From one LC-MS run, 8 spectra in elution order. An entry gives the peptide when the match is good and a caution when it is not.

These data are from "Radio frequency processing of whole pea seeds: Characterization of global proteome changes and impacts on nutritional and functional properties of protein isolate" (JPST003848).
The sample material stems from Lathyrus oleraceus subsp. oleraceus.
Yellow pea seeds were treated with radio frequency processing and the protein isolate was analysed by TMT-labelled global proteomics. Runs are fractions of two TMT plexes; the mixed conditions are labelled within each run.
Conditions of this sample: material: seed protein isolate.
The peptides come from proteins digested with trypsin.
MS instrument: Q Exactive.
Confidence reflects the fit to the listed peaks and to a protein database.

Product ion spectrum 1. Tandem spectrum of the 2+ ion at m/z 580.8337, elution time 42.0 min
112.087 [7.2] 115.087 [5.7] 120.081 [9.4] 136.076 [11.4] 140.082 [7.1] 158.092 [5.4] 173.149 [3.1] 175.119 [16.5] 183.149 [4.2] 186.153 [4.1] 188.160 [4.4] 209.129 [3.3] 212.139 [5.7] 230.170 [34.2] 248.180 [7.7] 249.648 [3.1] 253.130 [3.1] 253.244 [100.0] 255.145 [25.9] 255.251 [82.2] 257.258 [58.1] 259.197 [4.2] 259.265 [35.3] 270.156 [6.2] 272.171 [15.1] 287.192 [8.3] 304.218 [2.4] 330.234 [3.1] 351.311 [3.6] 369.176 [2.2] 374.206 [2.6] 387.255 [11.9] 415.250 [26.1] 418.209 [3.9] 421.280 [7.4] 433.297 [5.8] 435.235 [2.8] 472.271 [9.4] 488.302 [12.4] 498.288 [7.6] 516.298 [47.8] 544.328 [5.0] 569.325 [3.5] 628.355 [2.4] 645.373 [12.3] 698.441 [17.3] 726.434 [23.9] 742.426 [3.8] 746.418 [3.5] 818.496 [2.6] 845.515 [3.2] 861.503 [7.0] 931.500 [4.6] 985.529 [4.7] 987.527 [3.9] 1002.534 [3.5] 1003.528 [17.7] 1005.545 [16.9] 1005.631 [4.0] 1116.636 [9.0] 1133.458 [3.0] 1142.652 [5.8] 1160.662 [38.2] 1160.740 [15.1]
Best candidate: no confident match

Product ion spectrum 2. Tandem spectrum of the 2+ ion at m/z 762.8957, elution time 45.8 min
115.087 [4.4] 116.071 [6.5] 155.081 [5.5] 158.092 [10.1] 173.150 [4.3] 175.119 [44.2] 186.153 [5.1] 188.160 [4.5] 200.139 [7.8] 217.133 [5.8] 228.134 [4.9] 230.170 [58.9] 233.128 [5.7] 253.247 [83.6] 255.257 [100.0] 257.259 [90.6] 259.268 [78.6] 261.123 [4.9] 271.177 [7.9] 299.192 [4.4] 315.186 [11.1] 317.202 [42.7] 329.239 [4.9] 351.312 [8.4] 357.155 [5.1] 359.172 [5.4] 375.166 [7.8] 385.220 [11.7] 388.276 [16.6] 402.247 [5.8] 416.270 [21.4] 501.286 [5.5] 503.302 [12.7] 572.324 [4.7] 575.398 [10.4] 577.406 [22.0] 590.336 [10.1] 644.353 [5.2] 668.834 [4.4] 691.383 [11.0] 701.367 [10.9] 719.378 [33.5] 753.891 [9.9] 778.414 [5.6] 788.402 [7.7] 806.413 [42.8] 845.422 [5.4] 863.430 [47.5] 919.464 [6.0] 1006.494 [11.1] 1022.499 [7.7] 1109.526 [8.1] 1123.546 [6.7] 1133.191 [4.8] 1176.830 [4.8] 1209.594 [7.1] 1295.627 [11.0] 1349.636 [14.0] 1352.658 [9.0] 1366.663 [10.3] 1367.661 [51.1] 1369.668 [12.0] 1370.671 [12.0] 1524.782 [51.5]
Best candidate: (tmt)-SVSSESGP(ox)FNLR
Chance of being right: 0.75
Alternative assignments: none of these, probability 0.25
Assignments:
- y1, 175.119
- y3, 402.247
- y9, 1022.499
- y10, 1109.526
- b1, 317.202
- b2, 416.270
- b3, 503.302
- b4, 590.336
- b5, 719.378
- b6, 806.413
- b7, 863.430
- b9, 1123.546
- y1-NH3, 158.092
- y2-NH3, 271.177
- y3-NH3, 385.220
- b4-H2O, 572.324
- b5-H2O, 701.367
- b6-H2O, 788.402
- b7-H2O, 845.422
- a2, 388.276
- a5, 691.383
- a6, 778.414
- prec-H2O++, 753.891
- prec, 1524.782
- P(ox)FN internal, 375.166
- tag ion, 230.170

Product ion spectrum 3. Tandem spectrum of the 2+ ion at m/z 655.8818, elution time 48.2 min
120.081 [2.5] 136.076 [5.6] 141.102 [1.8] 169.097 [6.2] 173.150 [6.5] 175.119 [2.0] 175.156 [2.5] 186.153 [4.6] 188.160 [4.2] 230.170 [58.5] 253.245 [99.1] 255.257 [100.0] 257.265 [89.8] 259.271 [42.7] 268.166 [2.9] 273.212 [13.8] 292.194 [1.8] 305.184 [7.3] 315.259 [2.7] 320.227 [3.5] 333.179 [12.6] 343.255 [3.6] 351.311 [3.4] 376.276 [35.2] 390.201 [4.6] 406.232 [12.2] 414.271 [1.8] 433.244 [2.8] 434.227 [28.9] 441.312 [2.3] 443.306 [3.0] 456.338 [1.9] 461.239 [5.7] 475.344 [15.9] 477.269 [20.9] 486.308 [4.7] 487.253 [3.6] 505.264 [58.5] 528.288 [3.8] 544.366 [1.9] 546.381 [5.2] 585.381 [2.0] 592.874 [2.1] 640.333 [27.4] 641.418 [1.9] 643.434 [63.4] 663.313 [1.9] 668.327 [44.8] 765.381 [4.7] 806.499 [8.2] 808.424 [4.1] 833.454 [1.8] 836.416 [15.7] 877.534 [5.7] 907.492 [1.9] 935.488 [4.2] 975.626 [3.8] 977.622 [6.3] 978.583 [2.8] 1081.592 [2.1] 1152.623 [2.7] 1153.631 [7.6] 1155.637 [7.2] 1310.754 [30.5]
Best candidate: [+229.1629]-CTAYPAVK[+229.1629]
Chance of being right: 0.90
Assignments:
- y1, 376.276
- y2, 475.344
- y3, 546.381
- y4, 643.434
- y5, 806.499
- y6, 877.534
- y7, 978.583
- b1, 333.179
- b2, 434.227
- b3, 505.264
- b4, 668.327
- b5, 765.381
- b6, 836.416
- b7, 935.488
- b3-H2O, 487.253
- a1, 305.184
- a2, 406.232
- a3, 477.269
- a4, 640.333
- a6, 808.424
- a7, 907.492
- prec, 1310.754
- PAV internal, 268.166
- Y immonium, 136.076
- tag ion, 230.170

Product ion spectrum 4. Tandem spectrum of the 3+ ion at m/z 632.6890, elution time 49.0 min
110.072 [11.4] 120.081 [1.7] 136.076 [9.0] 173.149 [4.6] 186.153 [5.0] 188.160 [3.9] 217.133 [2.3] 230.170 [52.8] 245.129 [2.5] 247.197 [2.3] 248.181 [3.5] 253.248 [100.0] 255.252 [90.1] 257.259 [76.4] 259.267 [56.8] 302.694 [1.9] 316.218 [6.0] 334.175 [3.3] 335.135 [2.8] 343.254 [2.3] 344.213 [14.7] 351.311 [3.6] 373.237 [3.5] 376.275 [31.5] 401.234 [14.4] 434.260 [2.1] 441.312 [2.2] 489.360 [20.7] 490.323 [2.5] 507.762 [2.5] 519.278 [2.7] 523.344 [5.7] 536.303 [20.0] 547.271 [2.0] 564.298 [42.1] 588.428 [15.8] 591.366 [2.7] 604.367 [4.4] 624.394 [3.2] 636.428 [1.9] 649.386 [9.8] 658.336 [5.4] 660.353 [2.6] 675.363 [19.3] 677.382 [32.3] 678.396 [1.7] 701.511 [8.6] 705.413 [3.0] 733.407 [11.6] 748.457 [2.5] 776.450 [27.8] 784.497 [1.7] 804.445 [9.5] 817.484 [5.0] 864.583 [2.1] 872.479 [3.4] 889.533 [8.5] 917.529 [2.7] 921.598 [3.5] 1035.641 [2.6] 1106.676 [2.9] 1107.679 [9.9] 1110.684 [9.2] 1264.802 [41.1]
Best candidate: (tmt)-LFNEALYHSSQK(tmt) isolated at M+1
Chance of being right: 0.90
Molecular formula: C81[13C]8H137N19[15N]2O24 | Calculated monoisotopic mass: 1894.0354 Da
Assignments:
- y1, 376.275
- y3, 591.366
- y4, 678.396
- b1, 343.254
- b2, 490.323
- b3, 604.367
- b4, 733.407
- b5, 804.445
- b6, 917.529
- a4, 705.413
- a5, 776.450
- a6, 889.533
- H immonium, 110.072
- F immonium, 120.081
- Y immonium, 136.076
- tag ion, 230.170

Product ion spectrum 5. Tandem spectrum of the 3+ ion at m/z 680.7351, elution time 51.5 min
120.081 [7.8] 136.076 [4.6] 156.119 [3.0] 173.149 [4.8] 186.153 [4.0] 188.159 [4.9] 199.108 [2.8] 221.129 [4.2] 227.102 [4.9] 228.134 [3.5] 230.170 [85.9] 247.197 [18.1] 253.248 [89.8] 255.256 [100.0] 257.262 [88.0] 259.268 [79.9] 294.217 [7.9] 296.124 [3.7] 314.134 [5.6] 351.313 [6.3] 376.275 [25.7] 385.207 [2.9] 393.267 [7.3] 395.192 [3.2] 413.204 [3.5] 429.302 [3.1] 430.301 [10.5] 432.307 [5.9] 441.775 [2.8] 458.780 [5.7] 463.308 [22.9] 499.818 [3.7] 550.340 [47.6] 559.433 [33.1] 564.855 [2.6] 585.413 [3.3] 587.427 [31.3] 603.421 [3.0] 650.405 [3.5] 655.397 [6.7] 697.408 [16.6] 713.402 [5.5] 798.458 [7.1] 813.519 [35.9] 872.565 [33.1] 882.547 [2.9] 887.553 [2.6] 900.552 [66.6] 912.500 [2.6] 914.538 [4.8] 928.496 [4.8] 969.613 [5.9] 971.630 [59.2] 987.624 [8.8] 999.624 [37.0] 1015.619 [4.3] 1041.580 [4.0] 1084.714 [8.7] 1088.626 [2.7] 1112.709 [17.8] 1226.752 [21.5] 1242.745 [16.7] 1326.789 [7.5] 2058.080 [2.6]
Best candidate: unidentified

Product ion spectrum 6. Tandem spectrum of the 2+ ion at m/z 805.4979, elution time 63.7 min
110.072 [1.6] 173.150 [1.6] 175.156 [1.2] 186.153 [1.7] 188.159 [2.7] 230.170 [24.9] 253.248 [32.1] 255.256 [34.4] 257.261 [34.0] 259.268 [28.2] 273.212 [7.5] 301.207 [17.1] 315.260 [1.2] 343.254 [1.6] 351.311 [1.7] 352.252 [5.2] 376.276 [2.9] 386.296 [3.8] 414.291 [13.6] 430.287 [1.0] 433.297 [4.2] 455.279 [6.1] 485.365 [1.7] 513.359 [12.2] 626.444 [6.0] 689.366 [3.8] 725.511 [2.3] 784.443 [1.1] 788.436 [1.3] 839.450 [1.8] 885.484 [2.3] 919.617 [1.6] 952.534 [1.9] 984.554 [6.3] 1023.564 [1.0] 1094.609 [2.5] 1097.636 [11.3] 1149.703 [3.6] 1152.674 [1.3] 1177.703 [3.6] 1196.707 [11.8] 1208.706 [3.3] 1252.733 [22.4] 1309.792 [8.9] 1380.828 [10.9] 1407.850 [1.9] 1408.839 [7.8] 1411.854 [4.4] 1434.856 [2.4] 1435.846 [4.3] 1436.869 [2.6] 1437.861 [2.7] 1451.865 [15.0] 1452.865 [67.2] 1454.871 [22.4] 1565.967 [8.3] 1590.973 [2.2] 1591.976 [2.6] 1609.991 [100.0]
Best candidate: (tmt)-AIVIVTVTEGK(tmt) with a sodium ion in place of a proton (+21.982 Da); the site is not settled
Chance of being right: 0.90
Assignments:
- y1, 376.276
- y2, 433.297
- y5, 784.443
- y6, 885.484
- y7, 984.554
- y8, 1097.636
- y9, 1196.707
- y10, 1309.792
- b1, 301.207
- b2, 414.291
- b3, 513.359
- b4, 626.444
- b5, 725.511
- b9, 1177.703
- a1, 273.212
- a2, 386.296
- a3, 485.365
- a9, 1149.703
- prec, 1609.991
- tag ion, 230.170

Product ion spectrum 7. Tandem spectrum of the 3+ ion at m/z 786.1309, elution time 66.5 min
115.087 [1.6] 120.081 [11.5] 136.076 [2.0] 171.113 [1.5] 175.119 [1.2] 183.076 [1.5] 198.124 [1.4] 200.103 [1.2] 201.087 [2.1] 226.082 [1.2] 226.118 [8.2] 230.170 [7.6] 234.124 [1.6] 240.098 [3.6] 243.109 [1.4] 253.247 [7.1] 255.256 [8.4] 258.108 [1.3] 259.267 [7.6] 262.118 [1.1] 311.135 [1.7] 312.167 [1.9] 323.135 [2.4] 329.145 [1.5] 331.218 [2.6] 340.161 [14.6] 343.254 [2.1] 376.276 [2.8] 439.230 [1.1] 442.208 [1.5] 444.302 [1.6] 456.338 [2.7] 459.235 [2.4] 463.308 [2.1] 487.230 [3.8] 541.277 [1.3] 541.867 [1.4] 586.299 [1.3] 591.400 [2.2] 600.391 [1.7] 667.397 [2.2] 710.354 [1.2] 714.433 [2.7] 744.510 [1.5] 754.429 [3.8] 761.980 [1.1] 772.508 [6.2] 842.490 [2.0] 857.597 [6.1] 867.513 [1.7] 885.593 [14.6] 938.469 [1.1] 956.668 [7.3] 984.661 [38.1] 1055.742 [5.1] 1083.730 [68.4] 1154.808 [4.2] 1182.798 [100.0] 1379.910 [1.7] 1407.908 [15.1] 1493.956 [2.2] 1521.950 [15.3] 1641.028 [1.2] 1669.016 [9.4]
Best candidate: (tmt)-K(tmt)GQLVVVPQNFVVSQQAG
Chance of being right: 0.90
Molecular formula: C101[13C]8H180N26[15N]2O29 | Calculated monoisotopic mass: 2355.3680 Da | Cleavage: one end was not made by the enzyme
Assignments:
- b3, 772.508
- b4, 885.593
- b5, 984.661
- b6, 1083.730
- b7, 1182.798
- b9, 1407.908
- b10, 1521.950
- b11, 1669.016
- y3-NH3, 258.108
- a3, 744.510
- a4, 857.597
- a5, 956.668
- a7, 1154.808
- a9, 1379.910
- a10, 1493.956
- a11, 1641.028
- PQ-CO internal, 198.124
- QA internal, 200.103
- PQ internal, 226.118
- NF-CO internal, 234.124
- QN internal, 243.109
- NF internal, 262.118
- PQN internal, 340.161
- VPQN internal, 439.230
- PQNF internal, 487.230
- PQNFV internal, 586.299
- F immonium, 120.081
- tag ion, 230.170

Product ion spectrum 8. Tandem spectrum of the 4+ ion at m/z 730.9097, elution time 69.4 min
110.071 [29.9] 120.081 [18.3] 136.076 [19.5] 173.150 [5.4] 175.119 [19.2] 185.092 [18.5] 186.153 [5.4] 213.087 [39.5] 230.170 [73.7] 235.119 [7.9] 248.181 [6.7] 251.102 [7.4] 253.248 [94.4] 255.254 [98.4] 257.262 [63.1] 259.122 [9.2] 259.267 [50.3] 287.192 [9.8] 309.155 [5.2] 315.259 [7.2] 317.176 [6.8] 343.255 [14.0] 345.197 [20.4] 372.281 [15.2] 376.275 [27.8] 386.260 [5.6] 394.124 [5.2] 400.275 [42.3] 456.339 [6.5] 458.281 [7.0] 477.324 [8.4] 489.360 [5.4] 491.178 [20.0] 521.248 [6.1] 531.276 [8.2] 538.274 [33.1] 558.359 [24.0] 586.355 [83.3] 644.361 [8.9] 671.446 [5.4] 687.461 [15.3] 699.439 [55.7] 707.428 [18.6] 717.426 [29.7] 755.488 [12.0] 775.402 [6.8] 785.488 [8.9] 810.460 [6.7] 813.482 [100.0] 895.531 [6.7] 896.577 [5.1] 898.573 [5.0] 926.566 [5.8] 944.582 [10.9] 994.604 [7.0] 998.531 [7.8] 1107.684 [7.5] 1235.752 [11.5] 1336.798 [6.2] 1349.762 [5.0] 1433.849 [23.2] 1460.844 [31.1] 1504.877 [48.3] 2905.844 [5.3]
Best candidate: (tmt)-GLWLNIPDYDAPTQLVK(tmt)PHER
Chance of being right: 0.99
Molecular formula: C129[13C]8H212N32[15N]2O36 | Calculated monoisotopic mass: 2919.6013 Da | Cleavage: one end was not made by the enzyme
Assignments:
- y1, 175.119
- y4, 538.274
- y5, 895.531
- y6, 994.604
- y7, 1107.684
- y8, 1235.752
- y9, 1336.798
- y10, 1433.849
- y10++, 717.426
- y11, 1504.877
- y12++, 810.460
- b1, 287.192
- b2, 400.275
- b3, 586.355
- b4, 699.439
- b5, 813.482
- b6, 926.566
- y4-NH3, 521.248
- a2, 372.281
- a3, 558.359
- a4, 671.446
- a5, 785.488
- a6, 898.573
- PD-CO internal, 185.092
- PD internal, 213.087
- PH internal, 235.119
- DYD internal, 394.124
- PDYD internal, 491.178
- PTQLVK(tmt) internal, 896.577
- H immonium, 110.071
- Y immonium, 136.076
- tag ion, 230.170